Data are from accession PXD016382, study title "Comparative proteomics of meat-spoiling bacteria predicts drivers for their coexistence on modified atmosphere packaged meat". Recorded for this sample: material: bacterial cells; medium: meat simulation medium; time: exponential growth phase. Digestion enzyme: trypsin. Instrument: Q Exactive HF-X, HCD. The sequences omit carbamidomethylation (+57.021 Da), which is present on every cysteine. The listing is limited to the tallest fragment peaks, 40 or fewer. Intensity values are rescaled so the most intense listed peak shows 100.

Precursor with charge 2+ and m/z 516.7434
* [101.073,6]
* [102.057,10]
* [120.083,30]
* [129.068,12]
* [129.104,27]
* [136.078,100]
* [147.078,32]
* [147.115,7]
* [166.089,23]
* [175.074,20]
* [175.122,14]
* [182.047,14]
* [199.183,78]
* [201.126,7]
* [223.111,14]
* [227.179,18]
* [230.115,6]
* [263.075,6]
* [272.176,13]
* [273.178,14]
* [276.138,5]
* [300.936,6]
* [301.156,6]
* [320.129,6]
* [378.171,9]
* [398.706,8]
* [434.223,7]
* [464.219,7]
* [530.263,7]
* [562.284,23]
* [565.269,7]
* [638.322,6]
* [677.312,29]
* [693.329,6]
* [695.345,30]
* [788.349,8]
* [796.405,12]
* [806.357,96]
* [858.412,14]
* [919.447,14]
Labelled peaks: 101.073 = immonium Q, 120.083 = immonium F, 136.078 = immonium Y, 147.078 = a2+, 166.089 = y1+, 175.074 = b2+, 230.115 = int(TQ), 276.138 = y2-H2O+, 301.156 = int(GDK), 320.129 = b3-H2O+, 378.171 = y3-NH3+, 464.219 = y8-H2O++, 638.322 = y5+, 695.345 = y6+, 858.412 = y7+
Hits:
- SSYGDKTQF, probability 99%
Modifications: none
Formula: C45H65N11O17
Calculated monoisotopic mass: 1031.4560 Da
Explained intensity: 40%
Backbone bonds with an ion: 4 of 8
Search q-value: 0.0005
Precursor neutral mass: 1031.472 Da
Likely co-fragmented peptide: LIEDQMQR/2 at m/z 516.77, with 175.122 = y1+, 227.179 = b2+, 434.223 = y3+, 562.284 = y4+, 677.312 = y5+, 806.357 = y6+, 919.447 = y7+